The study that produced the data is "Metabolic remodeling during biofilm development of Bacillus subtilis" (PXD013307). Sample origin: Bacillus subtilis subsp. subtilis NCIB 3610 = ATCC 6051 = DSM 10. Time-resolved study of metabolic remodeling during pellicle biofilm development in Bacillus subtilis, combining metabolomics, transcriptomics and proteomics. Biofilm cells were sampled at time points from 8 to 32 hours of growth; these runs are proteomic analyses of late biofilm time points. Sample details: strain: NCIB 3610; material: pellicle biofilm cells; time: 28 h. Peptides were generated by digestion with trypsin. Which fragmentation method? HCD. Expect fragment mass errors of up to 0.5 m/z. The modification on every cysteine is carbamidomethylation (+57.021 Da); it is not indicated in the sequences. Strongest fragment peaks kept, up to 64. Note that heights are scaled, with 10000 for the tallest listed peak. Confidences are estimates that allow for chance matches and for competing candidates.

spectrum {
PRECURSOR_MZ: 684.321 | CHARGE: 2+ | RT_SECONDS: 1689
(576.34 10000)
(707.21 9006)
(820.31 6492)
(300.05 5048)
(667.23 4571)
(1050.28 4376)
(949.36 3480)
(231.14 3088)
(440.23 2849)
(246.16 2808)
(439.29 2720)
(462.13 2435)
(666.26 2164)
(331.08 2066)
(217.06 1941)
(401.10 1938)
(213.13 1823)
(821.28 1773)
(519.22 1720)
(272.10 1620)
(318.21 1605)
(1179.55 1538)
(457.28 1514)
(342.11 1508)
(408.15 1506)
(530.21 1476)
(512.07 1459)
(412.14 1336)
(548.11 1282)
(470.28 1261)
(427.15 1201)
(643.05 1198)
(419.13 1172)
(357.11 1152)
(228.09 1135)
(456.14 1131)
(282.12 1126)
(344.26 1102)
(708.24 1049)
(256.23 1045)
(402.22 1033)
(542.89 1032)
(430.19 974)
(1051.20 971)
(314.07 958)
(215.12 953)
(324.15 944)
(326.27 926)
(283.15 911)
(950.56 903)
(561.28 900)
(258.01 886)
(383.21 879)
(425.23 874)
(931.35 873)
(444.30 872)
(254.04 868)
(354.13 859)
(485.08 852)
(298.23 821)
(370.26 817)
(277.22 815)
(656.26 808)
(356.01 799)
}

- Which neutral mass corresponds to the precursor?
  1366.627 Da; that is (m/z − 1.00728) times 2.

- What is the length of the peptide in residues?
  13 residues.

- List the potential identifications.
  TSETELMGGSEVK
Assignment confidence: very strong

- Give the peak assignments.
  y2-H2O: 228.09
y2: 246.16
b3-H2O: 300.05
b3: 318.21
y7++: 354.13
y3-H2O: 357.11
b4-H2O: 401.10
b4: 419.13
y4: 462.13
y5: 519.22
b5-H2O: 530.21
b5: 548.11
y6: 576.34
y7: 707.21
y7 iso1: 708.24
y8: 820.31
y8 iso1: 821.28
y9-H2O: 931.35
y9: 949.36
y10: 1050.28
y10 iso1: 1051.20
y11: 1179.55

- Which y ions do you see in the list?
  y2, y4, y5, y6, y7, y8, y9, y10 and y11.